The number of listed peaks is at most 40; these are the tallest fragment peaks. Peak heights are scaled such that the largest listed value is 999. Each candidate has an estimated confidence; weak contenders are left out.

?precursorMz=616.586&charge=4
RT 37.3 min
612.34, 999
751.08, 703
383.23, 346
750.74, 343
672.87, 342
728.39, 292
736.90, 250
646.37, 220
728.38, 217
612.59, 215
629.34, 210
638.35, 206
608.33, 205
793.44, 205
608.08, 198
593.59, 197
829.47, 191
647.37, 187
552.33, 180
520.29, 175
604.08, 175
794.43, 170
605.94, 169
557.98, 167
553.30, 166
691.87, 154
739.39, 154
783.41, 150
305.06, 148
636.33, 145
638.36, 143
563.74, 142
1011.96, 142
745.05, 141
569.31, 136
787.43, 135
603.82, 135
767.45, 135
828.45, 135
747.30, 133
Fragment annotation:
- y4, 553.30
- y6 +FK, 828.45
- y11++, 672.87
- y12++ +Q, 736.90
- y13++ +T, 787.43
- y18+++, 750.74
- b5, 646.37
- b6 +F, 793.44
- y12-NH3++, 728.39
- b5-NH3, 629.34
- parent-NH3++++, 612.34
- parent-NH3++++ isotope, 612.59
- y18+++ isotope, 751.08
Peptide: NVIRYFPTQALNFAFKDKYK (prob. 90%)
PTMs: none
Molecular formula: C118H175N29O29
Bond coverage: 8 of 19
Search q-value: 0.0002
Neutral mass: 2462.315 Da
Order not fixed by the main ion series: N1-V2, I3-Y5, A10-A14, F15-K16, D17-K20

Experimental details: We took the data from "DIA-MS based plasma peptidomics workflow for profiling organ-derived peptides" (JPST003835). Sampled organism(s): Mus musculus. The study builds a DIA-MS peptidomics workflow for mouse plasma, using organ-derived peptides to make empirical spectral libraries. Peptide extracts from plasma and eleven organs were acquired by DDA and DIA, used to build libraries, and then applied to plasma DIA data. The spectra come from peptides that were not subjected to protease digestion. The measurements were made on timsTOF HT.